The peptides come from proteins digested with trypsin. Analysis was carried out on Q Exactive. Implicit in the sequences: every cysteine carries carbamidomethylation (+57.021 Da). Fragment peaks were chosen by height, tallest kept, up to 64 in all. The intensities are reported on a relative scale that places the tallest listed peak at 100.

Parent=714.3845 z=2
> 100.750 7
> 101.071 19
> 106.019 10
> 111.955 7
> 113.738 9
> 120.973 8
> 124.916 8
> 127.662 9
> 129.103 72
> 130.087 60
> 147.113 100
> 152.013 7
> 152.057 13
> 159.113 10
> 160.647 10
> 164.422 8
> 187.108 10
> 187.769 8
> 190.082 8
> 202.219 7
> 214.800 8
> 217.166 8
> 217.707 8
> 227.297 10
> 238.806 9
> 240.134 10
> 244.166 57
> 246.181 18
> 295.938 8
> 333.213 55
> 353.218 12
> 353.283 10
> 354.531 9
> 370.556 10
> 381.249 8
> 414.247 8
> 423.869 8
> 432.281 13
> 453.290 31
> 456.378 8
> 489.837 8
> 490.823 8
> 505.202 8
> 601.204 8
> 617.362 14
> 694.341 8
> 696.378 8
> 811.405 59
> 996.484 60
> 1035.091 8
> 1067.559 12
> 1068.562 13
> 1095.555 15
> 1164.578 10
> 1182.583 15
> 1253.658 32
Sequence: RLGSPNADGQVSVK
Confidence: 99%
Monoisotopic mass: 1426.7528 Da; Mass error: +1.1 ppm; Matched intensity: 62%; Bonds covered: 7 of 13; Observed mass: 1426.754 Da
Interpreted peaks:
- y(1), 147.113
- y(2), 246.181
- y(3), 333.213
- y(4), 432.281
- y(6), 617.362
- b(4), 414.247
- b(7), 696.378
- b(8), 811.405
- b(10), 996.484
- b(11), 1095.555
- b(12), 1182.583
- y(1)-H2O, 129.103
- y(1)-NH3, 130.087
- y(13)-H2O, 1253.658
- b(12)-H2O, 1164.578
- a(11), 1067.559
- VS-CO internal, 159.113
- VS internal, 187.108
- Q immonium, 101.071
- a(11) 13C, 1068.562